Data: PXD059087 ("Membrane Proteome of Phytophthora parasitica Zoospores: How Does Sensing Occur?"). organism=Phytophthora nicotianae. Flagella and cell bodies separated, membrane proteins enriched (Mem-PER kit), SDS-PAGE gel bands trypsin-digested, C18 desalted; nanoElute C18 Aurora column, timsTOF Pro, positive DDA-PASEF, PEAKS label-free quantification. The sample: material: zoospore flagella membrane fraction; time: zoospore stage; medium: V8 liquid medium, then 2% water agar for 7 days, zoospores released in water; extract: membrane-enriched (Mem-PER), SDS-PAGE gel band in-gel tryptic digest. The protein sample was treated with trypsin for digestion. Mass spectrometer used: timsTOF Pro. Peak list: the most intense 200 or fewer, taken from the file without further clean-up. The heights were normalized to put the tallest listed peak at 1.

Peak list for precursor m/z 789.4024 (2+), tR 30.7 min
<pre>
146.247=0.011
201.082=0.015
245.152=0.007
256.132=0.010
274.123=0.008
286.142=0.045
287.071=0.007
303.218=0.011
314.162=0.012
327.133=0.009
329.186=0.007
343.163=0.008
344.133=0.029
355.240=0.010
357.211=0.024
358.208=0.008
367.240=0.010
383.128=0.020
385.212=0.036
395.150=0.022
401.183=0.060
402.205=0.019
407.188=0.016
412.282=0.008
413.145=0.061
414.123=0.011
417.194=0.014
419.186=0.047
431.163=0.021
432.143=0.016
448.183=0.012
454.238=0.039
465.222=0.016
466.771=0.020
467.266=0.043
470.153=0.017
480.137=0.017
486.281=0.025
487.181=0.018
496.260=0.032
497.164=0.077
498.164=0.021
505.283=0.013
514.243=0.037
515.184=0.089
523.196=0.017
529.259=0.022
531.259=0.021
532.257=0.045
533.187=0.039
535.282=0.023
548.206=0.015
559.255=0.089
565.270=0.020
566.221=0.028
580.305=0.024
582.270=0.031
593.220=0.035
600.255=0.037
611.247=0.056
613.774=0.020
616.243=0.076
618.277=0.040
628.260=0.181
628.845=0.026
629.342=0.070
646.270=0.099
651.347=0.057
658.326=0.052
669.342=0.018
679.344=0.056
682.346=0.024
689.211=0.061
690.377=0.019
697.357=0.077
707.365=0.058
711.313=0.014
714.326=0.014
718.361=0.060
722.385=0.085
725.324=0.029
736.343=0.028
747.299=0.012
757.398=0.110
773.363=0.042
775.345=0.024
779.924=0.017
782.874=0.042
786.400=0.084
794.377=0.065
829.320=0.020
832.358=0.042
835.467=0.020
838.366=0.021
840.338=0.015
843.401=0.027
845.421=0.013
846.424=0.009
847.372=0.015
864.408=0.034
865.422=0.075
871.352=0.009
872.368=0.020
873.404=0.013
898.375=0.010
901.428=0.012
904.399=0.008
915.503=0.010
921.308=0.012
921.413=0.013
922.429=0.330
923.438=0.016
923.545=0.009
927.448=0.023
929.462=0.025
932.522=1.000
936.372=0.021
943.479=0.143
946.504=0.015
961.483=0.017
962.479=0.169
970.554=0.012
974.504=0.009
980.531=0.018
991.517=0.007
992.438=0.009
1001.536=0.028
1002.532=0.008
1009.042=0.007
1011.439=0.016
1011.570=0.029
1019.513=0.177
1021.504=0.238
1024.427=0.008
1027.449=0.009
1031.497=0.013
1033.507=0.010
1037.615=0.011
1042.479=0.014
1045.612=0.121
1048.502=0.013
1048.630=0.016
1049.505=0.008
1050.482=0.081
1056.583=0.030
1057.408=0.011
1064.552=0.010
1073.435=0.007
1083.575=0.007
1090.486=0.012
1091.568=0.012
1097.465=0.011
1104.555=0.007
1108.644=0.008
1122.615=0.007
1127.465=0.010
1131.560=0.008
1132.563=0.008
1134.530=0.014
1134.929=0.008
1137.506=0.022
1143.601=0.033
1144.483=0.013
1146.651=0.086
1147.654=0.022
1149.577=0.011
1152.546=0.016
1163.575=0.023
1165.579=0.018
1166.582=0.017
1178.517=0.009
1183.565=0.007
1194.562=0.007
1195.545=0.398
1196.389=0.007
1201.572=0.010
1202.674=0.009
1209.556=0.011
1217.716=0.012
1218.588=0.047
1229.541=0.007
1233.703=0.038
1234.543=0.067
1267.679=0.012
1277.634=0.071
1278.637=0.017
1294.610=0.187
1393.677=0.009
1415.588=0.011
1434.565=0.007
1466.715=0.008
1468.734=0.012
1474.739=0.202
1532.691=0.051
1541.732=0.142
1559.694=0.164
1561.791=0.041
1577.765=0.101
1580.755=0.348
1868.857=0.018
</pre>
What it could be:
1. NDDSTLPLAANAFTK (very strong)
Monoisotopic mass: 1576.7733 Da | Bond coverage: 9 of 14 | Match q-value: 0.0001 | Order taken from the database: N1-D3, N11-A12, F13-K15
Peak labels: 932.522 [y9], 628.260 [b6-H2O], 1045.612 [y10], 646.270 [b6], 515.184 [b5-H2O], 1146.651 [y11], 722.385 [y7], 651.347 [y6], 467.266 [internal PLAAN], 618.277 [a6], 533.187 [b5], 1233.703 [y12], 725.324 [b7-H2O], 580.305 [y5], 927.448 [b9], 1147.654 [y11 isotope], 835.467 [y8], 466.771 [y9^2+], 432.143 [b4], 414.123 [b4-H2O], 915.503 [y9-NH3], 1183.565 [b12]